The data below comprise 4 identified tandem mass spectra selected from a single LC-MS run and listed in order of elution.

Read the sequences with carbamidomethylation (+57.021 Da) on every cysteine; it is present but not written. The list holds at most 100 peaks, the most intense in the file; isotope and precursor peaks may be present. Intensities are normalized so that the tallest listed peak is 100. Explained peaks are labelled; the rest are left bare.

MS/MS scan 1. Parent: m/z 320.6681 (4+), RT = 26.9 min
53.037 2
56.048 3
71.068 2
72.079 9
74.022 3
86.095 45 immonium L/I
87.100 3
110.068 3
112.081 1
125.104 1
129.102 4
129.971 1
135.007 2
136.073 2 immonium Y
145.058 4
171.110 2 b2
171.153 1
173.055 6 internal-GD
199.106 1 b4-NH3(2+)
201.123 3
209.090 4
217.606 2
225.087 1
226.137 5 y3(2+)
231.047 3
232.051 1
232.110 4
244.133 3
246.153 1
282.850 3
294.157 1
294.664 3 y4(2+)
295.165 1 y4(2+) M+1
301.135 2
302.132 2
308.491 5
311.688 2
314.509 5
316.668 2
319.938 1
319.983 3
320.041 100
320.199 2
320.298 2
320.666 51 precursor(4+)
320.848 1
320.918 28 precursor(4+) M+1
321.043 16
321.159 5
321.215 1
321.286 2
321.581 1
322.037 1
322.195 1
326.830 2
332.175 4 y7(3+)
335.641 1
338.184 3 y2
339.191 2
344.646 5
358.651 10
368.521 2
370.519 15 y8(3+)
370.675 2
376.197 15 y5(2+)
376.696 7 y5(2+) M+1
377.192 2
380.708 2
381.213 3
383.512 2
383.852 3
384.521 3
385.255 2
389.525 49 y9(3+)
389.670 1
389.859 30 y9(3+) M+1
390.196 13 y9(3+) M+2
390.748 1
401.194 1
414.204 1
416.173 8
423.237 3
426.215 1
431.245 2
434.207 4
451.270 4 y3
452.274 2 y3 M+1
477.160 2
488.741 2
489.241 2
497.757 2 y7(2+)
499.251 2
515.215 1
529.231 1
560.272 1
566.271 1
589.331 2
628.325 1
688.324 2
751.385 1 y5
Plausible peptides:
  LGDKDYHLYR (98%)
Theoretical neutral mass: 1278.6357 Da | Error: +5.9 ppm | Neutral mass: 1278.643 Da

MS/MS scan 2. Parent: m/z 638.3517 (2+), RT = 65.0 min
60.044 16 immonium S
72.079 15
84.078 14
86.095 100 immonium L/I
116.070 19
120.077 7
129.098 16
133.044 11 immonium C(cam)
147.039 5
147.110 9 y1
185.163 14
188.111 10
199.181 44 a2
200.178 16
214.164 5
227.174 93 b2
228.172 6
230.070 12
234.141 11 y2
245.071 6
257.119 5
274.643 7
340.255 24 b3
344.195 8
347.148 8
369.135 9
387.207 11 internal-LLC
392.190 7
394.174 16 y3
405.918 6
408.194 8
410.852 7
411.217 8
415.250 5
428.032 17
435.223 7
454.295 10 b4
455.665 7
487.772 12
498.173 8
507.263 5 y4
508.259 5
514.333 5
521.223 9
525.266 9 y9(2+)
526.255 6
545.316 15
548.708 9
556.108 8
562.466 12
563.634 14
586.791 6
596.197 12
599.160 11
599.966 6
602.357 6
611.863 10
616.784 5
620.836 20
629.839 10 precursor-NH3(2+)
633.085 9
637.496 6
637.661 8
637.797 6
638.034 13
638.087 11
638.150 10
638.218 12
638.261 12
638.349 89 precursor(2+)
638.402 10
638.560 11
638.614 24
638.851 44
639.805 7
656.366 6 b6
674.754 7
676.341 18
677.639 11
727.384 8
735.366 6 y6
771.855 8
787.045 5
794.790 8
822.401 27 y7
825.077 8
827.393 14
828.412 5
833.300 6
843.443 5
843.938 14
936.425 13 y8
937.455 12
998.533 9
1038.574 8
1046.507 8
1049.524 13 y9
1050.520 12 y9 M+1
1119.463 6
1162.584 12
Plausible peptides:
  LLLNSDLLCSK (99%)
Theoretical neutral mass: 1274.6904 Da | Error: -1.2 ppm | Neutral mass: 1274.689 Da

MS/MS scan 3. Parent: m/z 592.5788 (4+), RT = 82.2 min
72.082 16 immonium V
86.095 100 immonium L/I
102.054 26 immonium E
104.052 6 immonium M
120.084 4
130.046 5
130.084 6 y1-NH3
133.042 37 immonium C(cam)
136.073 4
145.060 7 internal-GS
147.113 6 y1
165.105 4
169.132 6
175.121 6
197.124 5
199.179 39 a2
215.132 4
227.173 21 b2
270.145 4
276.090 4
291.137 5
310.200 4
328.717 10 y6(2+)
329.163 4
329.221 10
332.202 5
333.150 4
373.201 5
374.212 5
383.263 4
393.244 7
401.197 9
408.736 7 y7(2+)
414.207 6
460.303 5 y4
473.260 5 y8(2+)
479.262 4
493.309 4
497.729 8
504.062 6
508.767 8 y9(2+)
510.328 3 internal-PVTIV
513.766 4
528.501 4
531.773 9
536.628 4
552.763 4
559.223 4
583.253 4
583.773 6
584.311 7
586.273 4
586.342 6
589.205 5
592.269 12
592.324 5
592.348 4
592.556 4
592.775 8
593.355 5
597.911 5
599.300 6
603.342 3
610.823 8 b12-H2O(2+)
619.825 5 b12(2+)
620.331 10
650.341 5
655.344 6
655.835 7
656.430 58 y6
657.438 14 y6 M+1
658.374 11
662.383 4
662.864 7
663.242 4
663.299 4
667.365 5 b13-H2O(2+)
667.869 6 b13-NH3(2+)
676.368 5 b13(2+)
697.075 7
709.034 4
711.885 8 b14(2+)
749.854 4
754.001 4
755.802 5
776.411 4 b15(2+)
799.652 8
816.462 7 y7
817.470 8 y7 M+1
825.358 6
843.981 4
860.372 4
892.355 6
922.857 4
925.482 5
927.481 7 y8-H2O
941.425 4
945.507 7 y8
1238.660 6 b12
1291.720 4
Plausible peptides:
  LIMGSVSNHVISLAECPVTIVK (90%)
Theoretical neutral mass: 2366.2702 Da | Error: +6.7 ppm | Neutral mass: 2366.286 Da

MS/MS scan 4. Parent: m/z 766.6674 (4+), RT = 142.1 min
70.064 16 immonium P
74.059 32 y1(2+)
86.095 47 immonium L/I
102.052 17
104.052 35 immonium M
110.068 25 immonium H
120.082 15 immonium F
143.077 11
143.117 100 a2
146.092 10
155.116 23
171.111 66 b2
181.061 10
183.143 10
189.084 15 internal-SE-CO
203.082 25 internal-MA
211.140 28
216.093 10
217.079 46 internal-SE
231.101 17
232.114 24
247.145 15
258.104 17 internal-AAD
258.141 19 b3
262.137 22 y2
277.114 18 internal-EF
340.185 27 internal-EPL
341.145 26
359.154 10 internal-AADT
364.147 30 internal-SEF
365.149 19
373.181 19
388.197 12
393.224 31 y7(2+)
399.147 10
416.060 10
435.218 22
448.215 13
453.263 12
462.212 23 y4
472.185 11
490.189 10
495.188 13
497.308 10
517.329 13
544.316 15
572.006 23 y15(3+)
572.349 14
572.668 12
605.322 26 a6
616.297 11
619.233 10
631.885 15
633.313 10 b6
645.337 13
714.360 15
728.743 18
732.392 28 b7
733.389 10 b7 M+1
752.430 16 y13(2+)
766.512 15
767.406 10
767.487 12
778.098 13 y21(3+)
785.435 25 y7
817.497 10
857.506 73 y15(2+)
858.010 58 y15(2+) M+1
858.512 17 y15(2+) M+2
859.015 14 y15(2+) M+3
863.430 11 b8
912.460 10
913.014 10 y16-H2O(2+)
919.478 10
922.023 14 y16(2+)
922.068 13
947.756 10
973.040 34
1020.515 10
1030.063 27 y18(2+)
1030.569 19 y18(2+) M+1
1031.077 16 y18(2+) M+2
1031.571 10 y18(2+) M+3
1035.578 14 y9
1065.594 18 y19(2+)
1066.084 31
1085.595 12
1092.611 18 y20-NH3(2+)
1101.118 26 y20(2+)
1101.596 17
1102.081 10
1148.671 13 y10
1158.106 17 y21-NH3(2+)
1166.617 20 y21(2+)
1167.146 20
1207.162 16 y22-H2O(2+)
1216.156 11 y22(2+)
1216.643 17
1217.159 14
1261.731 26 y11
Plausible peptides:
  GISEFVVMAADTEPLEILLHLPLLAEDK (99%)
Theoretical neutral mass: 3062.6250 Da | Error: +5.1 ppm | Neutral mass: 3062.640 Da

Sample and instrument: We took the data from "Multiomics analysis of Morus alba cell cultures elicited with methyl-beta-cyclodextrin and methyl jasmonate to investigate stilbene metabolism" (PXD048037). Sample organism: Morus alba. The sample: material: suspension culture cells; extract: total protein, phenol extraction, tryptic digest; time: 72 h. The digesting enzyme was trypsin. Spectra were acquired by CID fragmentation; the instrument was 6550 iFunnel Q-TOF LC/MS.